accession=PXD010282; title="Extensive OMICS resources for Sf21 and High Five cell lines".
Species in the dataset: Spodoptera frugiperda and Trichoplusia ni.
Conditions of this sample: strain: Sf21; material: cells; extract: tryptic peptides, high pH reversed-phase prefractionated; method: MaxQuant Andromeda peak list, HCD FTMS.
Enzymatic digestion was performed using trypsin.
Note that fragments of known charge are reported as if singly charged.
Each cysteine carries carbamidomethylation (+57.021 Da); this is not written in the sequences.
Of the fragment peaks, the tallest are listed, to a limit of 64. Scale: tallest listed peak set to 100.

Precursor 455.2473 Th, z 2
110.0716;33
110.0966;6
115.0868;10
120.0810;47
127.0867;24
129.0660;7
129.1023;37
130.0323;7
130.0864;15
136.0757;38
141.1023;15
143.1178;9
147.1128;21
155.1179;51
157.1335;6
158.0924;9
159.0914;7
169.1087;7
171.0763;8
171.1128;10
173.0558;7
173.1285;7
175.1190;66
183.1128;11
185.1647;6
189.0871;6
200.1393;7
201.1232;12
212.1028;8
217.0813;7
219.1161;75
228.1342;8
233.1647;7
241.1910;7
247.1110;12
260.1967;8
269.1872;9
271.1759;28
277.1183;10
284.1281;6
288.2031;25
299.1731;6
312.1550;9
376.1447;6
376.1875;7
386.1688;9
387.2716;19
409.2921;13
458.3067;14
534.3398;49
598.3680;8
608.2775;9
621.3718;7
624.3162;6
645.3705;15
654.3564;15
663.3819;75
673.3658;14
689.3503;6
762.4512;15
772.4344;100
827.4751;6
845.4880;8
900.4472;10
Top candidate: M(+15.99)VEFVIR (confidence 0.99)
Chemical formula: C41H68N10O11S
Measured neutral mass: 908.480 Da
Order not fixed by the main ion series: none
Labelled peaks: 120.0810 is Imm-F | 158.0924 is y1-NH3 | 175.1190 is y1 | 183.1128 is b2-CH4SO | 219.1161 is a2 | 247.1110 is b2 | 271.1759 is y2-NH3 | 288.2031 is y2 | 312.1550 is b3-CH4SO | 376.1875 is int VEF | 387.2716 is y3 | 534.3398 is y4 | 645.3705 is y5-H2O | 663.3819 is y5 | 762.4512 is y6